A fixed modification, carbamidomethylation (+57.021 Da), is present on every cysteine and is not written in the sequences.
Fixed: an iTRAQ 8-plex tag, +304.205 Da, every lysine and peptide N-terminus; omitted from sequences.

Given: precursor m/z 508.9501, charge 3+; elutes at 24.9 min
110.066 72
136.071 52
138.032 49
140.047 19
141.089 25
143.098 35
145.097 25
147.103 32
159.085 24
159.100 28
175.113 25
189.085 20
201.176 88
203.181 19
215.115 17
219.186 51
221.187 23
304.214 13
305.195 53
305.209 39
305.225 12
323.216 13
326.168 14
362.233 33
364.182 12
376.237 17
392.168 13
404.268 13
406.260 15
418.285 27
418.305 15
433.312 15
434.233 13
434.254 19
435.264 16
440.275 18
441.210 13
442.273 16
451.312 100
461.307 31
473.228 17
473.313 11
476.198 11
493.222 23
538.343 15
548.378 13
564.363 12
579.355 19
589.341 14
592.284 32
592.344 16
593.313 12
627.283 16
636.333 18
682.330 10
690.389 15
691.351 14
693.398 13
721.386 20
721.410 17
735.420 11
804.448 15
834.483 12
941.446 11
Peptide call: GVMEIVVTGCR, 0.99
Modified residues: only the fixed ones
Precursor mass error: +11.7 ppm
Intensity explained: 16%
Cleavages seen: 8 of 10
Peak annotations:
- 362.23: b1
- 392.17: y3
- 433.31: a2
- 461.31: b2
- 476.20: y4-NH3
- 493.22: y4
- 592.28: y5
- 592.34: b3
- 691.35: y6
- 721.39: b4
- 804.45: y7
- 834.48: b5

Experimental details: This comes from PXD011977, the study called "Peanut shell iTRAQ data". The sample was taken from Arachis hypogaea. Sample details: run type: fraction series; material: shell; extract: high-pH reversed-phase peptide fraction; itraq channels: mixed treatment conditions. Cleaved with trypsin. The mass spectrometer used for acquisition was TripleTOF 5600.